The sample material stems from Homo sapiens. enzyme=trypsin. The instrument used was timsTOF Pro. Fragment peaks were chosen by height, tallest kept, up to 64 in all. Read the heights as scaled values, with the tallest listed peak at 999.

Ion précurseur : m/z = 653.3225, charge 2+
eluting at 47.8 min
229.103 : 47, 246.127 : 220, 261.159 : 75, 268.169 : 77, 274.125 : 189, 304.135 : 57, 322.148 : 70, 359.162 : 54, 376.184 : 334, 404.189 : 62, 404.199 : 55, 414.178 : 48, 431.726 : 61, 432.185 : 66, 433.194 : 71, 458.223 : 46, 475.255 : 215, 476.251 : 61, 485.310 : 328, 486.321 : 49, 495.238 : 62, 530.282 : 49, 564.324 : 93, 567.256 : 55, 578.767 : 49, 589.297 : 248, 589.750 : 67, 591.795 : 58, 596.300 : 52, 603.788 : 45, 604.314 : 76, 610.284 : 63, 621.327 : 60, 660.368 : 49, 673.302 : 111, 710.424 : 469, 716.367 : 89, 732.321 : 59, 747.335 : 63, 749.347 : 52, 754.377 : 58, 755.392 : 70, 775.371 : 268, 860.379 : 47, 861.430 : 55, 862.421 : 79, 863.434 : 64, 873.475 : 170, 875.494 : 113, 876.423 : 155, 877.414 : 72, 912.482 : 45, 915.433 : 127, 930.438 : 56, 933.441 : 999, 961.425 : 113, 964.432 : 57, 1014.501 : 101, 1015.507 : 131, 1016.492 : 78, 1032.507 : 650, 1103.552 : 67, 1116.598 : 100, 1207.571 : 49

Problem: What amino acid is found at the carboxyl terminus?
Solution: The residue is lysine (K).

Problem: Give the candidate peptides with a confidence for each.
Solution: VC[+71.0371]VGTWNVN[+0.9840]GGK (confidence 95%)

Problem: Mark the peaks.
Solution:
- y3, 261.159
- y4, 376.184
- y5, 475.255
- y6, 589.297
- y7, 775.371
- y8, 876.423
- y9, 933.441
- y10, 1032.507
- y11^2, 603.788
- b2, 274.125
- b8, 930.438
- y4-NH3, 359.162
- y5-NH3, 458.223
- y9-H2O, 915.433
- y10-H2O, 1014.501
- a2, 246.127

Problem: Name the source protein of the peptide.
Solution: Synaptojanin-1 (SYNJ1, O43426), residues 535 to 546.

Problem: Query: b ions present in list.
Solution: b2 and b8.

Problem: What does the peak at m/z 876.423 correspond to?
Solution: The ion observed at m/z 876.423 is y8. It represents the last 8 residues (TWNVNGGK), charge 1+.